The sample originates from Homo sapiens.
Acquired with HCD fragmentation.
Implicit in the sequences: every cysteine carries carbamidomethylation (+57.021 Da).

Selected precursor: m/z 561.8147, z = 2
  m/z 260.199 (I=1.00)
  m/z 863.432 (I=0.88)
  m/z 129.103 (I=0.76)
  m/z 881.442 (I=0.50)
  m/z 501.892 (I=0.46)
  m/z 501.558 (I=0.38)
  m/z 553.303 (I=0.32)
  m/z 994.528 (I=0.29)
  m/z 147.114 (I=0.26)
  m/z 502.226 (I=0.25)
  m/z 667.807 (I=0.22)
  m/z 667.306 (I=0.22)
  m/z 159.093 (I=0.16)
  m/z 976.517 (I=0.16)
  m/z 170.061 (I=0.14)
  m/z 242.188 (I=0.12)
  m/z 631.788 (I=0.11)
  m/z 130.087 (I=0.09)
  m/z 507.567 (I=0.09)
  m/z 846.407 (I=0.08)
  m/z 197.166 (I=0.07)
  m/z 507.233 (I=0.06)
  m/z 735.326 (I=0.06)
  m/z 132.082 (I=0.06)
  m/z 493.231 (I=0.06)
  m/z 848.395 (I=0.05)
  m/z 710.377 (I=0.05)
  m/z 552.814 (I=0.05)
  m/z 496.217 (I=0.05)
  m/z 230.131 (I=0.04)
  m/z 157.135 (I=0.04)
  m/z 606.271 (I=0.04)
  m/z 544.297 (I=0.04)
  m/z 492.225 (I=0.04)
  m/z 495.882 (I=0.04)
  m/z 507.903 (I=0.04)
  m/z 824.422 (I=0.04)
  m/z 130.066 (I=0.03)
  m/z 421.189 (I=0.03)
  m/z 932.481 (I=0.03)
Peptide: KIGNFSTDIK (prob. 0.99)
Modifications: none
Elemental formula: C50H83N13O16
Error: +6.0 ppm
Bond coverage: 6 of 9
Protein match: Plastin-2 (LCP1, P13796)
Position in protein: 285-294
Precursor neutral mass: 1121.615 Da
Residues whose order the peaks leave open: F5-D8
Peak assignments: y1-H2O at 129.103; y1-NH3 at 130.087; y1 at 147.114; b2 at 242.188; y2 at 260.199; precursor-H2O 2+ at 552.814; precursor-NH3 2+ at 553.303; y6 at 710.377; y7 at 824.422; b8-NH3 at 846.407; b8 at 863.432; y8 at 881.442; b9 at 976.517; y9 at 994.528